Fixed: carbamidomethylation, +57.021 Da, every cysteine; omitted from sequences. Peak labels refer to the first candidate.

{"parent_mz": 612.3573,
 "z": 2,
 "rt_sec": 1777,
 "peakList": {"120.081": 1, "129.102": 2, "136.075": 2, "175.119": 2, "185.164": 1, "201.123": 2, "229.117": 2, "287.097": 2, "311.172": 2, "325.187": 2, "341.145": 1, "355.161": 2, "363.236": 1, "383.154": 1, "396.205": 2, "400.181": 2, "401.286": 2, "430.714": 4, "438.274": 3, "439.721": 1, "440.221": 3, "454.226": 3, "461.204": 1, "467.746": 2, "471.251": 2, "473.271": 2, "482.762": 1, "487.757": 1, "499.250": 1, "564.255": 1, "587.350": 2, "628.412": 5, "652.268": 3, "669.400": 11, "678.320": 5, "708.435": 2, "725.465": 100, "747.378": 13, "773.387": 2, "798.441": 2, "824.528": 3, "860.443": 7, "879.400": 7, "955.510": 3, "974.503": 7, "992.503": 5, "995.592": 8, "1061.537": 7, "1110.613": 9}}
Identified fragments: {"y(1)": 175.119, "a(2)": 201.123, "b(2)": 229.117, "internal DGN": 287.097, "internal NVP": 311.172, "internal VPGA": 325.187, "y(7)++": 363.236, "b(4)-NH3": 383.154, "b(4)": 400.181, "y(3)": 401.286, "a(5)": 471.251, "b(5)": 499.250, "y(6)": 628.412, "y(7)-NH3": 708.435, "y(7)": 725.465, "y(8)": 824.528, "y(10)": 995.592, "y(11)": 1110.613}
Proposed peptide: LDGNVPGAVLIR
Est. probability: 0.99
Elemental formula: C54H94N16O16; Precursor mass error: -2.7 ppm; Matched intensity: 58%; Cleavages seen: 7 of 11; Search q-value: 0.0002; Protein: Uncharacterized protein (PPAR00522_LOCUS15846, A0A7S0YLA3); Residues: 84-95; Measured neutral mass: 1222.700 Da

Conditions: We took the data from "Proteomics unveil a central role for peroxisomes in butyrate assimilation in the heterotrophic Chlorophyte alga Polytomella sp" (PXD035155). Organism of origin: Polytomella sp. SAG 198.80. The sample: strain: SAG 198.80; material: cells; medium: HBP medium with butyrate (1 gC/L); time: exponential growth phase. Digestion: trypsin. Instrument = Q Exactive HF.